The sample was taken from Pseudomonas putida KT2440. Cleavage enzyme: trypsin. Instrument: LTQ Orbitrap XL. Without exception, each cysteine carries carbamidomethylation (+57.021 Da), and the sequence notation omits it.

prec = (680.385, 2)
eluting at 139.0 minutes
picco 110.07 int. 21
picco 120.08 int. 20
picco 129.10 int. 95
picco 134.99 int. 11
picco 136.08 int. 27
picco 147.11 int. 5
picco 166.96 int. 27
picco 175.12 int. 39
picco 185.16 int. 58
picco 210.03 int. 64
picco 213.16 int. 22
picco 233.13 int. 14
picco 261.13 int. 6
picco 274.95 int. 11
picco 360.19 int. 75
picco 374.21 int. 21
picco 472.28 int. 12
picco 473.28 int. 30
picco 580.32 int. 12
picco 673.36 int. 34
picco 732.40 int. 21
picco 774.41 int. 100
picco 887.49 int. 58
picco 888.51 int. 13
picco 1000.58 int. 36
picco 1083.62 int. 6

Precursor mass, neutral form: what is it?
Mass (neutral) 1358.755 Da, computed as (m/z − 1.00728) × 2.

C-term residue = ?
That is arginine (R).

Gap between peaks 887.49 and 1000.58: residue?
The step is 113.09; leucine or isoleucine (L/I) has residue mass 113.08 and matches it.

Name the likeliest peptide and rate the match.
- LVM[Oxidation]LLTNSPSIR: firm

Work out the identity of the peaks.
175.12 → y1
185.16 → a2
213.16 → b2
233.13 → internal M[Oxidation]L-28
261.13 → internal M[Oxidation]L
360.19 → b3
374.21 → internal M[Oxidation]LL
472.28 → y4
473.28 → b4
673.36 → y6
774.41 → y7
887.49 → y8
1000.58 → y9

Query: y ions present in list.
y1, y4, y6, y7, y8 and y9.

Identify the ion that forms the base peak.
It is y7 at m/z 774.41: the last 7 residues (TNSPSIR), charge 1+.